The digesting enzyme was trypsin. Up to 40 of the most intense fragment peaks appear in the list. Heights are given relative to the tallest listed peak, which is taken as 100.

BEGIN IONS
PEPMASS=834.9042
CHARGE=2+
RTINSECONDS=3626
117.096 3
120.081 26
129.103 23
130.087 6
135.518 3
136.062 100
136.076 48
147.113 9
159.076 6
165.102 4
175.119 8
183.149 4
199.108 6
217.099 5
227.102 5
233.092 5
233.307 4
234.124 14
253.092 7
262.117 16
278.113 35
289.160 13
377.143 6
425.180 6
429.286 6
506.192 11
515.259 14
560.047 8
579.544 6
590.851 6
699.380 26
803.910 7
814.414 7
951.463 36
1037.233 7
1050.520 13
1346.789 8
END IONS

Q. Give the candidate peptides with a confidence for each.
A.
  NFDEIVHDLAPENR (confidence 0.99)

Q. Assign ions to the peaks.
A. y8 at 951.463, immonium F at 120.081, y6 at 699.380, b2 at 262.117, y4 at 515.259, a2 at 234.124, y2 at 289.160, y9 at 1050.520, b4 at 506.192, y1 at 175.119, y7 at 814.414, b3 at 377.143

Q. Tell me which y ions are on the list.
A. y1, y2, y4, y6, y7, y8 and y9.

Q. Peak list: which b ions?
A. b2, b3 and b4.